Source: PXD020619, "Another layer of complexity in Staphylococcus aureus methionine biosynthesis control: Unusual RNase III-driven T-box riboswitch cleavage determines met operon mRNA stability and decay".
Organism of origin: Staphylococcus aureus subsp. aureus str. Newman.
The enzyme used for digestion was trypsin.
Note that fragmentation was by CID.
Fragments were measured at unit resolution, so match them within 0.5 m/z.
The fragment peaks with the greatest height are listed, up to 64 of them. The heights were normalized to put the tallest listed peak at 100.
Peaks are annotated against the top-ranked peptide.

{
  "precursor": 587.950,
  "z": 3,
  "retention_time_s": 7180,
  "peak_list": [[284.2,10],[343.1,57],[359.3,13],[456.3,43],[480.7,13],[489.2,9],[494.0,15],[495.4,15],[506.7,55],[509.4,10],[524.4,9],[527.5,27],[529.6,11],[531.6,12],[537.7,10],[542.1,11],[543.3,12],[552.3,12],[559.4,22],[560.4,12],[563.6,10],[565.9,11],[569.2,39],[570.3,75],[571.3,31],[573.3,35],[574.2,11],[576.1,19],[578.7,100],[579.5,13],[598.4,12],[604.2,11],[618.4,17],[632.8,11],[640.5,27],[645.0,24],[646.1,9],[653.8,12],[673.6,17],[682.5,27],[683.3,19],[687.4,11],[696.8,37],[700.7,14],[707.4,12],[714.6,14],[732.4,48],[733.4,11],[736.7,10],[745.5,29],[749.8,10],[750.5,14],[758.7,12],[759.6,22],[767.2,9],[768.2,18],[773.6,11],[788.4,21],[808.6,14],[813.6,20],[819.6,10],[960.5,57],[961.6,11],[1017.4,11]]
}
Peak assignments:
ion	m/z
y2	284.2
y4	456.3
y10²⁺	506.7
b10²⁺ or y5-H2O	509.4
y5	527.5
y6	598.4
b12²⁺	618.4
b13²⁺	653.8
b14²⁺	682.5
b7-H2O	732.4
b7-H2O+i	733.4
y7	745.5
b7	750.5
b10	1017.4
Peptide: DDMTTSVPGIFAAGDVR[Label:13C(6)15N(4)]
Confidence: 90%
Alternatives: n/a
Modified residues: a heavy SILAC label on R17
Theoretical neutral mass: 1760.8279 Da
Bond coverage: 7 of 16
Protein match: Thioredoxin reductase (trxB, P66010)
Organism: Staphylococcus aureus
Residues the ladder does not order: D1-V7, P8-I10, V16-R17